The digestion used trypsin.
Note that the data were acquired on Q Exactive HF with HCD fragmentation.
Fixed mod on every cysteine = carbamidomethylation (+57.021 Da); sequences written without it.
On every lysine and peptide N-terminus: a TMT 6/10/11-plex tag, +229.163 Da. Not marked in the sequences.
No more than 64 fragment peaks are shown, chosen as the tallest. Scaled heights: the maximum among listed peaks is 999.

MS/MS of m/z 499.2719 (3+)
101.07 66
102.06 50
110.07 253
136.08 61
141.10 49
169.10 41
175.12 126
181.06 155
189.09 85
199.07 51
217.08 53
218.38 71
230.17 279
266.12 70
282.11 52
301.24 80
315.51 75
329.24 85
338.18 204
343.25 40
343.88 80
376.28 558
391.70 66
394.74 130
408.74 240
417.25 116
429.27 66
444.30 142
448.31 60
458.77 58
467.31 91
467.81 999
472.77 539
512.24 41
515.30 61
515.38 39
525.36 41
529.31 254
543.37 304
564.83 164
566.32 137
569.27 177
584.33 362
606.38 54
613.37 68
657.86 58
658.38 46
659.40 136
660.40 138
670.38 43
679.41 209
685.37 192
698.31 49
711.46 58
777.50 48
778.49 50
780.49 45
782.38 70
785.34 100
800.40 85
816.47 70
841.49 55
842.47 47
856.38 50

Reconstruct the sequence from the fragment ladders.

Neutral mass 1494.794 Da (precursor m/z 499.2719, 3+).

y ladder, read from the C-terminal end, beginning with water plus a proton (19.018):
y1 175.12: +156.10 = R
y2 338.18: +163.06 = Y
y4 512.24: +174.06 = perhaps S + S
y5 569.27: +57.03 = G
y6 698.31: +129.04 = E
y7 785.34: +87.03 = S
y8 856.38: +71.04 = A
Delta (MH+ - last y): 639.42 = a gap of unknown composition

The b ladder begins at 1.007 (a proton) and is read from the N-terminus:
b1 343.25: +342.24 = L/I with the terminal +229.16
b2 444.30: +101.05 = T
b3 543.37: +99.07 = V
b5 711.46: +168.09 = a gap (could be A + P, in either order)

Given the precursor mass, the b ion at 543.37 and the y ion at 856.38 break bonds that are 97.06 apart: P

Reading, N- to C-terminus: LTVPASEG<gap 174.06>YR (unresolved stretches are given as masses). Each L may be isoleucine.

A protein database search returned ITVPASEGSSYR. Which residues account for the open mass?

- SS: calculated 174.064, observed 174.06
Peptide mass: 1494.788 Da (calculated).

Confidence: very high
Fragment assignments:
| m/z | ion |
|---|---|
| 543.37 | b3 |
| 230.17 | tag ion |
| 338.18 | y2 |
| 569.27 | y5 |
| 444.30 | b2 |
| 175.12 | y1 |
| 785.34 | y7 |
| 136.08 | Y immonium |
| 711.46 | b5 |
| 856.38 | y8 |
| 102.06 | E immonium |
| 698.31 | y6 |
| 780.49 | b6-H2O |
| 525.36 | b3-H2O |
| 512.24 | y4 |
| 343.25 | b1 |
| 515.38 | a3 |